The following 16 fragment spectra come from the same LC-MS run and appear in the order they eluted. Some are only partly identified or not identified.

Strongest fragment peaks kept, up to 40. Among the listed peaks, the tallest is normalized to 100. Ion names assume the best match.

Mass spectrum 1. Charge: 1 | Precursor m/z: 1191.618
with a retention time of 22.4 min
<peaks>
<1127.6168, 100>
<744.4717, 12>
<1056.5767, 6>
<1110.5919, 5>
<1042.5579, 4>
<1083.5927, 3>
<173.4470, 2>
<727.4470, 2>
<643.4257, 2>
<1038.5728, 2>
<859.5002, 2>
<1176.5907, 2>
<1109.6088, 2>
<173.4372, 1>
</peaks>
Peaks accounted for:
* 643.4257 = y6
* 744.4717 = y7 +T
* 859.5002 = y8 +D
* 727.4470 = y7-NH3
* 1038.5728 = b10-CH4SO
* 1127.6168 = precursor-CH4SO
Peptide candidates:
- GQM[+15.9949]DTKGLVRA | 0.90
Explained intensity: 83%
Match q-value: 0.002
Protein match: SEC14-like protein 1 (SEC14L1, Q92503)
Protein positions: 347-357
Species: Homo sapiens

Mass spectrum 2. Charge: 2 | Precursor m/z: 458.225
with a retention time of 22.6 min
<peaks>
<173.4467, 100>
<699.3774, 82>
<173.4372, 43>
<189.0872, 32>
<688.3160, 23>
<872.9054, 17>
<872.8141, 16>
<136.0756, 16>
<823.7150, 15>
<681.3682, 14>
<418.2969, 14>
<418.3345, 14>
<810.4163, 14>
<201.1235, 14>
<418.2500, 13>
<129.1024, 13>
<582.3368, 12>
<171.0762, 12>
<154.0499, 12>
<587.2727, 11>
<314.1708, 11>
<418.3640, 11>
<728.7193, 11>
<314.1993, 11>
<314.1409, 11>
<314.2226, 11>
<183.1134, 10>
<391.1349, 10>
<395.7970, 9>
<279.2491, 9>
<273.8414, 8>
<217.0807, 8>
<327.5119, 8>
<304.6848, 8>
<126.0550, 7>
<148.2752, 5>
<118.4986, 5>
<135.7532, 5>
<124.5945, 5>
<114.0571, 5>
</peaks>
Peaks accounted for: nothing assigned
Peptide candidates: no confident match

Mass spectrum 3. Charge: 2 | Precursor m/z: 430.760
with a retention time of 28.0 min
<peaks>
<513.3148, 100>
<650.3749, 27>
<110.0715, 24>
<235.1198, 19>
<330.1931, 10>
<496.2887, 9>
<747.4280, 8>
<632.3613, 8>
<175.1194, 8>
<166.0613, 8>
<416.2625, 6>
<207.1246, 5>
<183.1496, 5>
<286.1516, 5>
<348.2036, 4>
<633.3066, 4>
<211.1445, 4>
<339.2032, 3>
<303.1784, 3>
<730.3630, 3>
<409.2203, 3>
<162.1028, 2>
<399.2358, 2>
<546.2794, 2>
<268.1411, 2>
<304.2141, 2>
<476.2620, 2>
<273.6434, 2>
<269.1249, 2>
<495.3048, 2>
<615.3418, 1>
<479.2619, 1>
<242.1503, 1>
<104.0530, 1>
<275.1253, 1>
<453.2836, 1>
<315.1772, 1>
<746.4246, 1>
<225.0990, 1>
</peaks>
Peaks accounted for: nothing assigned
Peptide candidates: no confident match

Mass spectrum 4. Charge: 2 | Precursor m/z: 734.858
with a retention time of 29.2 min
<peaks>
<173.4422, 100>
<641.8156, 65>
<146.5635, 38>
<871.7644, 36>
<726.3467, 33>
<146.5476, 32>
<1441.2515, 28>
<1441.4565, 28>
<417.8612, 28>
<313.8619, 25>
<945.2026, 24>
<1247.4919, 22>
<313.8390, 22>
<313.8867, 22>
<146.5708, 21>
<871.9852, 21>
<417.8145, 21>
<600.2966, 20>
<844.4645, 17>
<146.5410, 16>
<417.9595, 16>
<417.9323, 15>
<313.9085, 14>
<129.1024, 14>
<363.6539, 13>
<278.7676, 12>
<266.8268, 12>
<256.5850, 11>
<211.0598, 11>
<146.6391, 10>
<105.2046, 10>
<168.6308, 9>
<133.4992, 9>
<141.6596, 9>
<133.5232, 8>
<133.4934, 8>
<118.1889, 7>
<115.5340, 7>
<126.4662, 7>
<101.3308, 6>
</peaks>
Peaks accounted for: nothing assigned
Peptide candidates: no peptide assigned

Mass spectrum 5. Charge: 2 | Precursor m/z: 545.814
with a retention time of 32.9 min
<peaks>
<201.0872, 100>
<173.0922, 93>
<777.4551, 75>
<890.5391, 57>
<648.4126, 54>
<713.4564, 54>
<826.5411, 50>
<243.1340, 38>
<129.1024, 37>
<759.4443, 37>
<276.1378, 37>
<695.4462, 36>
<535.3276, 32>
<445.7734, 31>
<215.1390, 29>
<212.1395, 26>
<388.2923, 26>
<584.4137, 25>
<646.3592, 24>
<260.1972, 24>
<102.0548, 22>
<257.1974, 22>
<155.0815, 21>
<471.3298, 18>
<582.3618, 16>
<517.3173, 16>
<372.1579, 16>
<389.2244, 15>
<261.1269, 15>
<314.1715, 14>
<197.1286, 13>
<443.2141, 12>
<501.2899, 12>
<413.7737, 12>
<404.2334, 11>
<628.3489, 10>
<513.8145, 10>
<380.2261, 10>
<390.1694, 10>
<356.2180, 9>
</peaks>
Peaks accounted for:
* 260.1972 = y2 +KL
* 388.2923 = y3 +K
* 535.3276 = y4 +M[+15.9949]
* 648.4126 = y5 +I
* 777.4551 = y6 +E
* 890.5391 = y7 +I
* 445.7734 = y7++
* 201.0872 = b2 +AE
* 314.1715 = b3 +I
* 443.2141 = b4 +E
* 471.3298 = y4-CH4SO
* 517.3173 = y4-H2O
* 584.4137 = y5-CH4SO
* 713.4564 = y6-CH4SO
* 759.4443 = y6-H2O
* 380.2261 = y6-H2O++
* 826.5411 = y7-CH4SO
* 413.7737 = y7-CH4SO++
* 501.2899 = y8-H2O++
* 173.0922 = a2
* 513.8145 = precursor-CH4SO++
* 215.1390 = int. EI-CO
* 243.1340 = int. EI
* 257.1974 = int. KK
* 261.1269 = int. IM[+15.9949]
* 276.1378 = int. M[+15.9949]K
* 356.2180 = int. IEI
* 372.1579 = int. EIM[+15.9949]-H2O
* 389.2244 = int. IM[+15.9949]K
* 390.1694 = int. EIM[+15.9949]
* 404.2334 = int. M[+15.9949]KK
* 102.0548 = immonium E
Peptide candidates:
- AEIEIM[+15.9949]KKL | 0.99
Explained intensity: 84%
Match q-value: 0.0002
Protein match: Insulin-like growth factor 2 mRNA-binding protein 2 (IGF2BP2, Q9Y6M1)
Protein positions: 337-345
Species: Homo sapiens

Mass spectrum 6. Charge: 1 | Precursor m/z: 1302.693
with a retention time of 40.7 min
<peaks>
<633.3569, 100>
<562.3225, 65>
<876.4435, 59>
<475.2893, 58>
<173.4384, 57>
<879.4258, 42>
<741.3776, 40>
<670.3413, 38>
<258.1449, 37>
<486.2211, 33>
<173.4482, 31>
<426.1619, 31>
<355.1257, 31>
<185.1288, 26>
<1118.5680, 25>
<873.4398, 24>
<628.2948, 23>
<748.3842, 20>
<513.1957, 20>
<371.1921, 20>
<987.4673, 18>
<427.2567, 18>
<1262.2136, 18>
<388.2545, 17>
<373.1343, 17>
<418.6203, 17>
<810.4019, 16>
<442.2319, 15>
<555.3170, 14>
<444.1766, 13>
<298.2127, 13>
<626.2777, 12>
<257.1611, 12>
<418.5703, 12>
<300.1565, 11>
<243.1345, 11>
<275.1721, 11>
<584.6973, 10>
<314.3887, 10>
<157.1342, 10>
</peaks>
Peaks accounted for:
* 562.3225 = y5
* 633.3569 = y6 +A
* 876.4435 = y8 +EN
* 1118.5680 = y10 +LE
* 185.1288 = b2 +LA
* 298.2127 = b3 +L
* 427.2567 = b4 +E
* 670.3413 = b6 +EN
* 741.3776 = b7 +A
* 987.4673 = y9-H2O
* 157.1342 = a2
* 355.1257 = int. EEN-H2O
* 373.1343 = int. EEN
* 444.1766 = int. EENA
* 486.2211 = int. LEEN
Peptide candidates:
- LALEENATSQKV | 0.80
- LALEENASTQKV | 0.10
The peaks leave doubt about the order of one residue pair.
Likely also present: AIIEGADASSLQK, charge 1, m/z 1302.69; its peaks: y2 275.1721, y3 388.2545, y4 475.2893, b6 555.3170, y7 748.3842

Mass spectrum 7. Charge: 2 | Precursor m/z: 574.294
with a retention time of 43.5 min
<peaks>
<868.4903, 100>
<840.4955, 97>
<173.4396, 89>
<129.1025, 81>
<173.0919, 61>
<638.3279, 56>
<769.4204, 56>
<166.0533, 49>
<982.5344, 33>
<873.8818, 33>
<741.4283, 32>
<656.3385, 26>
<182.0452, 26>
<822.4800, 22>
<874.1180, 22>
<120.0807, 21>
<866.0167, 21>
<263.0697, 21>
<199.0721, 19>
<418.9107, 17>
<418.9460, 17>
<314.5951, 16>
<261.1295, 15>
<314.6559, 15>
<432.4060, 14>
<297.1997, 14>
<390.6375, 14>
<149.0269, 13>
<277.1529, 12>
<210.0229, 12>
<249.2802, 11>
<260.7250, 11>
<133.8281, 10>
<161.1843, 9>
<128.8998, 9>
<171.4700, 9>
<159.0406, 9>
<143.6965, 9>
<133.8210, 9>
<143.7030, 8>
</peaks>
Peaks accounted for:
* 166.0533 = y1 +M[+15.9949]
* 656.3385 = b5
* 769.4204 = b6 +L
* 868.4903 = b7 +V
* 982.5344 = b8 +N
* 263.0697 = y2-NH3
* 638.3279 = b5-H2O
* 741.4283 = a6
* 840.4955 = a7
Peptide candidates:
- EELRQLVNM[+15.9949] | 0.85
Explained intensity: 42%
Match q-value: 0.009
Protein match: Serine/threonine-protein kinase Nek7 (NEK7, Q8TDX7)
Protein positions: 265-273
Species: Homo sapiens

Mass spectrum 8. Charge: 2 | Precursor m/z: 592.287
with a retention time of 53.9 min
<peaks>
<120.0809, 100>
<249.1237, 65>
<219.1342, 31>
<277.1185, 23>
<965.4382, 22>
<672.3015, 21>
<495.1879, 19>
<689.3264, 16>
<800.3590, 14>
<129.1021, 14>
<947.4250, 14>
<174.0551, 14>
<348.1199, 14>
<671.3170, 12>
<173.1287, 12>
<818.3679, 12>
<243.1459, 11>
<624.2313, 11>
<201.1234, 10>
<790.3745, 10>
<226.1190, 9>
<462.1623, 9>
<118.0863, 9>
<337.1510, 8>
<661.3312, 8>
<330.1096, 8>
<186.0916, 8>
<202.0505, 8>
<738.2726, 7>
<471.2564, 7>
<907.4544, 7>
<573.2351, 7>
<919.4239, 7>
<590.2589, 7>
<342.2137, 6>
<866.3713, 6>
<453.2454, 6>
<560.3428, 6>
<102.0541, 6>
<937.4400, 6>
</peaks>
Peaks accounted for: nothing assigned
Peptide candidates: no peptide assigned

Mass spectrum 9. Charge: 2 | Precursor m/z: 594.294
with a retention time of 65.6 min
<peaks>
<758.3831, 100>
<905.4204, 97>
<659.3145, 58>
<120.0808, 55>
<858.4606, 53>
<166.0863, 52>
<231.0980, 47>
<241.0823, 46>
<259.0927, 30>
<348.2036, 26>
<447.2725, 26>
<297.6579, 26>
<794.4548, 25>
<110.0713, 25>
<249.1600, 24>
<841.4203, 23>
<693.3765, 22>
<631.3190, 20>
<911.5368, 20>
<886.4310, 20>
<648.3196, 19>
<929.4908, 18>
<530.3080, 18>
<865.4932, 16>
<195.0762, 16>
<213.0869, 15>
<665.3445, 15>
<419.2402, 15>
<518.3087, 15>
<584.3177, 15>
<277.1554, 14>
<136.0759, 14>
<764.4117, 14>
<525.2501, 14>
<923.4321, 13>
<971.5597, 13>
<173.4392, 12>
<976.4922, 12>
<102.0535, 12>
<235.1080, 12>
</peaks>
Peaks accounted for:
* 166.0863 = y1 +F
* 648.3196 = y5
* 858.4606 = y7 +PL
* 929.4908 = y8 +A
* 259.0927 = b2 +EE
* 923.4321 = b8
* 584.3177 = y5-CH4SO
* 794.4548 = y7-CH4SO
* 865.4932 = y8-CH4SO
* 241.0823 = b2-H2O
* 659.3145 = b6-H2O
* 758.3831 = b7-H2O
* 905.4204 = b8-H2O
* 102.0535 = a1
* 231.0980 = a2
* 348.2036 = int. PLH
* 419.2402 = int. APLH
* 447.2725 = int. PLHV
* 693.3765 = int. PLHVM[+15.9949]V
* 110.0713 = immonium H
* 120.0808 = immonium F
Peptide candidates:
- EEAPLHVM[+15.9949]VF | 0.99
Explained intensity: 71%
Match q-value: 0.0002
Protein match: Serine palmitoyltransferase 3 (SPTLC3, Q9NUV7)
Protein positions: 56-65
Species: Homo sapiens

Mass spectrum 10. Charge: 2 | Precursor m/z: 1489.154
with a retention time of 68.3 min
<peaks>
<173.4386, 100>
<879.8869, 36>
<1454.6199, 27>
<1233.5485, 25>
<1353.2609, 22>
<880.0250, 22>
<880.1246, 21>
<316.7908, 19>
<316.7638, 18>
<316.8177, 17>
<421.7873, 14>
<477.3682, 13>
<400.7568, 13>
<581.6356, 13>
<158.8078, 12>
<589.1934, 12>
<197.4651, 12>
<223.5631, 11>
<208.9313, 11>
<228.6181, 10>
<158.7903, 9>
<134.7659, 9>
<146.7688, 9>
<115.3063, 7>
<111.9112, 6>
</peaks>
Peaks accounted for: nothing assigned
Peptide candidates: not identified

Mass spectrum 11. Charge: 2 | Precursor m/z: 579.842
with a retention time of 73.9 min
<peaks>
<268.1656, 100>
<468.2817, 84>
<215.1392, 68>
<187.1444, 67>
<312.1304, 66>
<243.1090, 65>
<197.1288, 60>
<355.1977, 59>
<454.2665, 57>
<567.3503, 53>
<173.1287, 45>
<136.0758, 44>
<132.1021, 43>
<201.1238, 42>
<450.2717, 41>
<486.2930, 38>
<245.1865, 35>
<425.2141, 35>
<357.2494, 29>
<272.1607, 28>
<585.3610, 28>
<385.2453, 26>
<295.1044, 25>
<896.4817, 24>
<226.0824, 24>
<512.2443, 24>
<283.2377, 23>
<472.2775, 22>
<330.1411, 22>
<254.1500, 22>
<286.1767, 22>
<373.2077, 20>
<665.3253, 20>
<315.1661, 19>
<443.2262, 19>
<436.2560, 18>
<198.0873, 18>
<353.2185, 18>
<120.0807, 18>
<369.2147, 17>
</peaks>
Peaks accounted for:
* 132.1021 = y1 +L
* 245.1865 = y2 +L
* 215.1392 = b2 +IT
* 286.1767 = b3 +A
* 385.2453 = b4 +V
* 486.2930 = b5 +T
* 585.3610 = b6 +V
* 197.1288 = b2-H2O
* 268.1656 = b3-H2O
* 468.2817 = b5-H2O
* 567.3503 = b6-H2O
* 896.4817 = b9-H2O
* 187.1444 = a2
* 357.2494 = a4
* 173.1287 = int. VT-CO
* 201.1238 = int. VT
* 243.1090 = int. NQ
* 254.1500 = int. TAV-H2O
* 272.1607 = int. TAV
* 312.1304 = int. NQS-H2O
* 315.1661 = int. TVN
* 330.1411 = int. NQS
* 373.2077 = int. TAVT
* 443.2262 = int. TVNQ
Peptide candidates:
- ITAVTVNQSLL | 0.99
Explained intensity: 69%
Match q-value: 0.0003
Protein match: Keratin, type II cytoskeletal 8 (KRT8, P05787)
Protein positions: 63-73
Species: Homo sapiens

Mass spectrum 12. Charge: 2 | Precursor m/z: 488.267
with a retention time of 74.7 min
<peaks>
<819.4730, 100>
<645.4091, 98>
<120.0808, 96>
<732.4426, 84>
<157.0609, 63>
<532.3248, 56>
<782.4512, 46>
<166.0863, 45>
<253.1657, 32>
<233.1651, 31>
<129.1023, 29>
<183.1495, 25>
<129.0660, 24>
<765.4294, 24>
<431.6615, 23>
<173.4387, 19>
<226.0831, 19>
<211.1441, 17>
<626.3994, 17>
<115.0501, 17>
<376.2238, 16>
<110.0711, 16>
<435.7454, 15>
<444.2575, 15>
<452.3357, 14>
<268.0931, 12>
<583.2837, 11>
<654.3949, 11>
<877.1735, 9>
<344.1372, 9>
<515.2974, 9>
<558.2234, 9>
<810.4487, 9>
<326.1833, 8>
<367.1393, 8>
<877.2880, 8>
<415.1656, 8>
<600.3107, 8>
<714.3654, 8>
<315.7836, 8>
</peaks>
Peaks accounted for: nothing assigned
Peptide candidates: none found

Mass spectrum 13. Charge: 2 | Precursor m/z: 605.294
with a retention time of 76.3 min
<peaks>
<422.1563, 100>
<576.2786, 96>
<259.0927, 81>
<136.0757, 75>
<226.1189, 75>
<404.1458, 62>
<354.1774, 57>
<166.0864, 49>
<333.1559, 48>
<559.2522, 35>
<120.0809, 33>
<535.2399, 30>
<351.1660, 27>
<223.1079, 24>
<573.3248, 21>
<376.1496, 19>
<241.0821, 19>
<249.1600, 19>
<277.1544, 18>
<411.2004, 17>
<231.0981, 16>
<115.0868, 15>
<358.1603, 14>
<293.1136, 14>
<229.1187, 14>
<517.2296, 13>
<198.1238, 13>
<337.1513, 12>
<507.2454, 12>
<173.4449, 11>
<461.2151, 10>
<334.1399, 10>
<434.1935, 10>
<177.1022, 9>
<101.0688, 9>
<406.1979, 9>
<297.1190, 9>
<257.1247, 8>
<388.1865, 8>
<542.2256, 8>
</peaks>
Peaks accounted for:
* 166.0864 = y1 +F
* 223.1079 = y2 +G
* 351.1660 = y3 +Q
* 576.2786 = y5 +PQ
* 259.0927 = b2 +EE
* 422.1563 = b3 +Y
* 535.2399 = b4 +L
* 333.1559 = y3-H2O
* 334.1399 = y3-NH3
* 461.2151 = y4-H2O
* 559.2522 = y5-NH3
* 241.0821 = b2-H2O
* 404.1458 = b3-H2O
* 517.2296 = b4-H2O
* 231.0981 = a2
* 507.2454 = a4
* 198.1238 = int. PQ-CO
* 226.1189 = int. PQ
* 249.1600 = int. YL-CO
* 257.1247 = int. QQ
* 277.1544 = int. YL
* 293.1136 = int. EY
* 354.1774 = int. PQQ
* 388.1865 = int. EYL-H2O
* 406.1979 = int. EYL
* 411.2004 = int. PQQG
* 120.0809 = immonium F
* 136.0757 = immonium Y
Peptide candidates:
- EEYLVPQQGF | 0.99
Explained intensity: 87%
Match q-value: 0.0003
Protein match: Receptor tyrosine-protein kinase erbB-2 (ERBB2, P04626)
Protein positions: 1021-1030
Species: Homo sapiens

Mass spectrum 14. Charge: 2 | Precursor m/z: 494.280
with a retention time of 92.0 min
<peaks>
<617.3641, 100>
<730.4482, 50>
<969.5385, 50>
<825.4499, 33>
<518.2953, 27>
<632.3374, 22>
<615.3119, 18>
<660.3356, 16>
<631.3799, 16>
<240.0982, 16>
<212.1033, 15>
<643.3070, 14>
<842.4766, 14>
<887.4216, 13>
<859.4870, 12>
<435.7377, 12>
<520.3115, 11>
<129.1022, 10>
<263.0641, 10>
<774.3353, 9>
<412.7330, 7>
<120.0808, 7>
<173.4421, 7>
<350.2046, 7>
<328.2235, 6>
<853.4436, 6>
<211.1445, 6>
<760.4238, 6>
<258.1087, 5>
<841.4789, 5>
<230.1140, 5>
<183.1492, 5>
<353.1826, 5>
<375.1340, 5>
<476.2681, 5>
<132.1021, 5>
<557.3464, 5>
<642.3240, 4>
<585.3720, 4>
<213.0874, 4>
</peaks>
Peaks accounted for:
* 132.1021 = y1 +I
* 520.3115 = y5
* 617.3641 = y6 +P
* 730.4482 = y7 +L
* 859.4870 = y8 +E
* 258.1087 = b2 +QE
* 841.4789 = y8-H2O
* 240.0982 = b2-H2O
* 353.1826 = b3-H2O
* 230.1140 = a2
* 120.0808 = immonium F
Peptide candidates:
- QELPAFAVI | 0.85
Explained intensity: 39%
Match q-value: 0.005
Protein match: Chloride channel protein 2 (CLCN2, P51788)
Protein positions: 319-327
Species: Homo sapiens

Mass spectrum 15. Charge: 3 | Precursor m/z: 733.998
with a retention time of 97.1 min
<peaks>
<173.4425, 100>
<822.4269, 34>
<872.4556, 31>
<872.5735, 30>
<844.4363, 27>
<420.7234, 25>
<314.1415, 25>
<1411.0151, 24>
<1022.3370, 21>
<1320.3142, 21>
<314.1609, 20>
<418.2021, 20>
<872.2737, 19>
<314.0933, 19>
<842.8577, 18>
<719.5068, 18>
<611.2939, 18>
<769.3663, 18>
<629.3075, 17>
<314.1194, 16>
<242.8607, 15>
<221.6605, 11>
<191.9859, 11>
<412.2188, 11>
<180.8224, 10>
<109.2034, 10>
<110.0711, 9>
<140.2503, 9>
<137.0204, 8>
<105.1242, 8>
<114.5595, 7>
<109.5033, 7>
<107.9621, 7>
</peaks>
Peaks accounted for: nothing assigned
Peptide candidates: no peptide assigned

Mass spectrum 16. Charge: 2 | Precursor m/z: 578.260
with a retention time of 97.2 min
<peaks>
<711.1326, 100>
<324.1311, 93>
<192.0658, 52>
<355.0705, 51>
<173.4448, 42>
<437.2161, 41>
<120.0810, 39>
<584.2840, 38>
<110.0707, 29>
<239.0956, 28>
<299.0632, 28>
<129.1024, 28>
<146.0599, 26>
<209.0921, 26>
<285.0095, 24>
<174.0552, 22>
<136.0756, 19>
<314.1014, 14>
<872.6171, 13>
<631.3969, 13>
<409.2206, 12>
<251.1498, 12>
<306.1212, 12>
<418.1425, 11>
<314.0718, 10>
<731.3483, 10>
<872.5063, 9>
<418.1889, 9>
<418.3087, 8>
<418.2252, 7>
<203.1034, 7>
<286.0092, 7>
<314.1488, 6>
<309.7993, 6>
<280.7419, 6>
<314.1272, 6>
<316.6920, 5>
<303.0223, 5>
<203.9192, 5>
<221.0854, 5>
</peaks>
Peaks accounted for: nothing assigned
Peptide candidates: unidentified

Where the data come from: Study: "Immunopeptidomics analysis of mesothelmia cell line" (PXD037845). Sample source (organism): Homo sapiens. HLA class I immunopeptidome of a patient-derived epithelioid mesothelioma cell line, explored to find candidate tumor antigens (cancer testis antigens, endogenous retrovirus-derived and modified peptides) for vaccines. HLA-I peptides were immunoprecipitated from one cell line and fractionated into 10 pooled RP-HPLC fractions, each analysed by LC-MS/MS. Sample preparation did not include digestion with a protease. MS/MS acquired on Orbitrap Fusion.